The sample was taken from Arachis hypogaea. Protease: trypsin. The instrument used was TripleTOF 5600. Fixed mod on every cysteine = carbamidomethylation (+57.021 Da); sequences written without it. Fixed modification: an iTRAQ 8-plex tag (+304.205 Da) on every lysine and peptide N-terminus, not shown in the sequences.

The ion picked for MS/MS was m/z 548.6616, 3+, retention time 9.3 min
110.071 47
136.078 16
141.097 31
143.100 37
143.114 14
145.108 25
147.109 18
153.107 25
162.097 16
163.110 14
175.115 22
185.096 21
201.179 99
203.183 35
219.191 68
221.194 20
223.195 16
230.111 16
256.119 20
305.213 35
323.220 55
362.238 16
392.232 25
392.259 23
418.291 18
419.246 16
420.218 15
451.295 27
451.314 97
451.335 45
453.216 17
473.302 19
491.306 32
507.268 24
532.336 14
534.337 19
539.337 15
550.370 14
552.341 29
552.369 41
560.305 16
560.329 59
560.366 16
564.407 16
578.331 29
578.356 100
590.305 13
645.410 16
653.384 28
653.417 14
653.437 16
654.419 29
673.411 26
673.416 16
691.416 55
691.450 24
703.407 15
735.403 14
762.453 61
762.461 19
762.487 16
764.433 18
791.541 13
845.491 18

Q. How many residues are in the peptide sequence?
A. Its length is 10 residues.

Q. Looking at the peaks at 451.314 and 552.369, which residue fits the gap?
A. The residue matching the gap of 101.055 is threonine (T), residue mass 101.048.

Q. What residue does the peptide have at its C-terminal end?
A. K (lysine).

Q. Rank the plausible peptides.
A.
- SVSIATQTTK (0.99)

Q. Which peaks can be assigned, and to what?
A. y1 (451.314); y2 (552.369); y3 (653.417); b2 (491.306); b3 (578.356); b4 (691.416); b5 (762.461); y4-NH3 (764.433); b2-H2O (473.302); b3-H2O (560.329); b4-H2O (673.416); b6-H2O (845.491); tag ion (305.213)

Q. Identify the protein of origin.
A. CCR4-NOT transcription complex subunit (Ahy_A02g009473, A0A445EHC9), residues 1347 to 1356; the same sequence is also encoded elsewhere (other genes: 1).

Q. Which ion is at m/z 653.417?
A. m/z 653.417: y3, the last 3 residues (TTK), charge 1+.

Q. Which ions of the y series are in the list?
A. y1, y2 and y3.